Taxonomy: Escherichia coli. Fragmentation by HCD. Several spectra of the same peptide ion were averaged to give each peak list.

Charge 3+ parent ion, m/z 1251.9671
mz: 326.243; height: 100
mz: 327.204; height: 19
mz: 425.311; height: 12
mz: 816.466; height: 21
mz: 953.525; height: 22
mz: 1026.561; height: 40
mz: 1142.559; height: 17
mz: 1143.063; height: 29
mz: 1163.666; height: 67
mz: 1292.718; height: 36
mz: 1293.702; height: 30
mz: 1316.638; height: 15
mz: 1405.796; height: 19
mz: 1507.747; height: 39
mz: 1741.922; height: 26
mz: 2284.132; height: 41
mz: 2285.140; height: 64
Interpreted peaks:
b3 326.243
int. LVN 327.204
b4 425.311
y6 816.466
y7 953.525
y19(2+) 1142.559
y19(2+) isotope 1143.063
y9 1163.666
y10 1292.718
y10 isotope 1293.702
y11 1405.796
y19 2284.132
y19 isotope 2285.140
Putative peptide: VILVNSN(+0.98)PATIMTDPEMADATYIEPIHWEVVRK
Conf.: low
Other candidates: VILVN(+0.98)SNPATIMTDPEMADATYIEPIHWEVVRK (low)
The peaks do not settle the modification site.